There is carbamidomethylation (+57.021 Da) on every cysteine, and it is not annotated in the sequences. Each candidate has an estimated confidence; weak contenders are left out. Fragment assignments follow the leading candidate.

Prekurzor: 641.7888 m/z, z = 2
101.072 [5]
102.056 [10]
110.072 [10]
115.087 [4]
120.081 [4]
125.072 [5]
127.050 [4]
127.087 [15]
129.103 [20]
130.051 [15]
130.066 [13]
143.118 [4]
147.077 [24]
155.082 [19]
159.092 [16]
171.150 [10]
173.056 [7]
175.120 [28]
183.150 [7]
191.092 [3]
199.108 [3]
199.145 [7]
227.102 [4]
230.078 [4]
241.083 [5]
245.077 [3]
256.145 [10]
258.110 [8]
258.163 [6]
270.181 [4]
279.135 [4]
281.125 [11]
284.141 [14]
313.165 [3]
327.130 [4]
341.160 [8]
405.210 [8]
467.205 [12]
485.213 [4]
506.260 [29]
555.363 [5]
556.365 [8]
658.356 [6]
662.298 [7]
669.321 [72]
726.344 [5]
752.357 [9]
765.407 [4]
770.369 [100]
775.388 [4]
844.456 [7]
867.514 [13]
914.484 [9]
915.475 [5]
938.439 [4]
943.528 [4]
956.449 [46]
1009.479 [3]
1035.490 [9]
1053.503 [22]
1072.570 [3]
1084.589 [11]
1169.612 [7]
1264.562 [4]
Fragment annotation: {"175.120": "y1 +R", "405.210": "y3 +TE", "506.260": "y4 +T", "669.321": "y5 +Y", "770.369": "y6 +T", "956.449": "y7 +W", "1053.503": "y8 +P", "173.056": "b2 +GD", "230.078": "b3 +G", "327.130": "b4 +P", "752.357": "y6-H2O", "938.439": "y7-H2O", "1035.490": "y8-H2O", "127.087": "internal GP-CO", "155.082": "internal GP", "256.145": "internal PW-CO", "284.141": "internal PW", "341.160": "internal GPW", "102.056": "immonium E", "159.092": "immonium W"}
Top candidate: GDGPWTYTTER, probability 0.99
Theoretical neutral mass: 1281.5626 Da; Precursor mass error: +0.4 ppm; Share of listed intensity explained: 58%; Cleavages seen: 8 of 10; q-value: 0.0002; Order not shown by the fragments: G1-D2, T9-E10

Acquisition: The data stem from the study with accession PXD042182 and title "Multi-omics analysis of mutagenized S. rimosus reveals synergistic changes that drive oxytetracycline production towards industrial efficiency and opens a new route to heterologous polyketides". The sample derives from Streptomyces rimosus subsp. rimosus. Conditions of this sample: material: cells. Protease: trypsin. The peptides were measured on Q Exactive HF. The peak lists were processed by MaxQuant, which moves fragments of known charge to their 1+ m/z.